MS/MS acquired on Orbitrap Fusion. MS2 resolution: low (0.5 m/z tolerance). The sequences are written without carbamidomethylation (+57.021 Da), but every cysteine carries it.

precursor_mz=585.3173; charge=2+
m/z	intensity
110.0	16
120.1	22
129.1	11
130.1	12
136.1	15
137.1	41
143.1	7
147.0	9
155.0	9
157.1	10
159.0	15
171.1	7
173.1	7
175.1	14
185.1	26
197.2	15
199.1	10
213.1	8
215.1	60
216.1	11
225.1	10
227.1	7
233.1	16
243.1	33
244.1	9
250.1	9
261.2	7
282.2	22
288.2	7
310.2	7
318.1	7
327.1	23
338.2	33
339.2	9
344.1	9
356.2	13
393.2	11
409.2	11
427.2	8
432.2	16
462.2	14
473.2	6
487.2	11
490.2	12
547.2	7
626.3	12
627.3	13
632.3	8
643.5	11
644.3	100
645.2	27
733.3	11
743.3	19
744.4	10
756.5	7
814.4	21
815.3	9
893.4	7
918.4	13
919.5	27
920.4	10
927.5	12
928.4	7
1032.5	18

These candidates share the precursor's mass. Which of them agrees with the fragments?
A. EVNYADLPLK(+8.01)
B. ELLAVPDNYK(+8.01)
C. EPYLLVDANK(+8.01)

B = ELLAVPDNYK(+8.01). The counts of b and y ions that match are 1 for A, 11 for B and 2 for C.

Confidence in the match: 0.99
Fragment matches:
Y immonium	136.1
y1-H2O	137.1
y1	155.0
a2	215.1
b2-H2O	225.1
b2	243.1
y2	318.1
b3-H2O	338.2
b3	356.2
b4-H2O	409.2
b4	427.2
y3	432.2
y4	547.2
y5	644.3
y5 iso1	645.2
y6	743.3
y6 iso1	744.4
y7	814.4
y7 iso1	815.3
y8	927.5
y8 iso1	928.4